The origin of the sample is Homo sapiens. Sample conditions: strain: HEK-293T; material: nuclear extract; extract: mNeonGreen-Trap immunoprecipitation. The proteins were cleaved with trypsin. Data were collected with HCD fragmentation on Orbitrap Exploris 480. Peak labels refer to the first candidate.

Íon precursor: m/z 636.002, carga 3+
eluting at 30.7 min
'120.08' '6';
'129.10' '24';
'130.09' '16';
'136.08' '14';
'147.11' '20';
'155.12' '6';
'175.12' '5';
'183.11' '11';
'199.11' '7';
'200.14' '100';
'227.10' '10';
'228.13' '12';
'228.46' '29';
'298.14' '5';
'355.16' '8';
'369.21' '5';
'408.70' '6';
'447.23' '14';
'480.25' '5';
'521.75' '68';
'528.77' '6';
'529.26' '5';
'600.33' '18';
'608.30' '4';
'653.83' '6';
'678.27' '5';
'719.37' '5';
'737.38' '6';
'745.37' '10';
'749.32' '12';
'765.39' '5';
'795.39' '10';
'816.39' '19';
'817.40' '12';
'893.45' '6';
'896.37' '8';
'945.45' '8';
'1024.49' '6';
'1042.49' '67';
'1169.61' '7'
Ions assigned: 147.11 is y1 | 600.33 is y6 | 737.38 is y7 | 369.21 is y7^2 | 765.39 is b6 | 893.45 is b7 | 447.23 is b7^2 | 528.77 is b8^2 | 1169.61 is b9 | 653.83 is b10^2 | 795.39 is b13^2 | 129.10 is y1-H2O | 130.09 is y1-NH3 | 719.37 is y7-H2O | 355.16 is internal PADA | 136.08 is immonium Y
Ranked matches:
1. EHRQTIQYIHPADAVK (90%)
Molecular formula: C84H132N26O25; Calculated monoisotopic mass: 1904.9857 Da; Intensity explained: 28%; From protein: RNA cytidine acetyltransferase (NAT10, Q9H0A0); Protein's organism: Homo sapiens; Order taken from the database: E1-I6, P11-D13, A14-V15